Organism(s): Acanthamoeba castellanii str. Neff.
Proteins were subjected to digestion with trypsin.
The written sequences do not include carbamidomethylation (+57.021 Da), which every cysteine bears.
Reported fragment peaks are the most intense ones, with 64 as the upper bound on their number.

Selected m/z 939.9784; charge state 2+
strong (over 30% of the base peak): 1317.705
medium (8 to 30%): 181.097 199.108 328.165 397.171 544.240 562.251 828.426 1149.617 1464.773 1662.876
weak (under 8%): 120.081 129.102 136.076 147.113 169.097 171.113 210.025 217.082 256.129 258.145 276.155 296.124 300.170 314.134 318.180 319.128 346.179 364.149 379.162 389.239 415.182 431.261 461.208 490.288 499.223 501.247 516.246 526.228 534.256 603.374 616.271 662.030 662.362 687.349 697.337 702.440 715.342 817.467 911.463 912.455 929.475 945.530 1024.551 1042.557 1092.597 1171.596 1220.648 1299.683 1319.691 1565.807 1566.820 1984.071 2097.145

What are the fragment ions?
- 147.11: y1
- 276.16: y2
- 389.24: y3
- 490.29: y4
- 603.37: y5
- 702.44: y6
- 817.47: y7
- 945.53: y8
- 1092.60: y9
- 1149.62: y10
- 1220.65: y11
- 1317.71: y12
- 1464.77: y13
- 1662.88: y15
- 217.08: b2
- 314.13: b3
- 415.18: b4
- 562.25: b5
- 129.10: y1-H2O
- 258.15: y2-H2O
- 1299.68: y12-H2O
- 296.12: b3-H2O
- 397.17: b4-H2O
- 544.24: b5-H2O
- 534.26: a5
- 169.10: internal-PA
- 171.11: internal-PT-CO
- 181.10: internal-PT-H2O
- 199.11: internal-PT
- 328.17: internal-PTF-H2O
- 346.18: internal-PTF
- 501.25: internal-PAGFQ
- 616.27: internal-PAGFQD
- 120.08: imm(F)

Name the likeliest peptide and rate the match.
TDPTFPAGFQDVITIEK
Confidence: high, 99%